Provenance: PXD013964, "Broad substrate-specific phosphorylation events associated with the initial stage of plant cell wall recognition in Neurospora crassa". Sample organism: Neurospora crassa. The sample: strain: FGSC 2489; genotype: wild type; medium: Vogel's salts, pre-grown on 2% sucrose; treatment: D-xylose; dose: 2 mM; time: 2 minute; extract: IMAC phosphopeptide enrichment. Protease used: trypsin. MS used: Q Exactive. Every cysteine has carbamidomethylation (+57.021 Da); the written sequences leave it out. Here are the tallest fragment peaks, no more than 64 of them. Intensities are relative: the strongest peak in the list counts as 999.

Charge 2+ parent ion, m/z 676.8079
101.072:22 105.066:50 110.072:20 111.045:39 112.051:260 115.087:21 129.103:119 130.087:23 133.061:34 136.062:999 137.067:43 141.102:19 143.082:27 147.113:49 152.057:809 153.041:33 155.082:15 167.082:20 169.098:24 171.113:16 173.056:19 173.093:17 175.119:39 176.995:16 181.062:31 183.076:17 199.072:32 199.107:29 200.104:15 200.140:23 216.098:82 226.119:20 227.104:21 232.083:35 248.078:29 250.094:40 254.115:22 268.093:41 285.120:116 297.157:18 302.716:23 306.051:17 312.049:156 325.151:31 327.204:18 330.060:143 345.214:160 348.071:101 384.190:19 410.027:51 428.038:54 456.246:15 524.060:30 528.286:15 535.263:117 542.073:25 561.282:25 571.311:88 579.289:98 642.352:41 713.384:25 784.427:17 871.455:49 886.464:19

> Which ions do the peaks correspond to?
147.113 is y1 +K, 345.214 is y3 +PT, 571.311 is y5 +PE, 642.352 is y6 +A, 713.384 is y7 +A, 784.427 is y8 +A, 871.455 is y9 +S, 216.098 is b2 +SQ, 129.103 is y1-H2O, 130.087 is y1-NH3, 327.204 is y3-H2O, 456.246 is y4-H2O, 199.072 is b2-NH3, 285.120 is b3-H3PO4, 384.190 is b4-H3PO4, 101.072 is immonium Q

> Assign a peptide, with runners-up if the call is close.
SQS[Phospho]VSAAAPEPTK
Match probability: 98%
Other contenders: -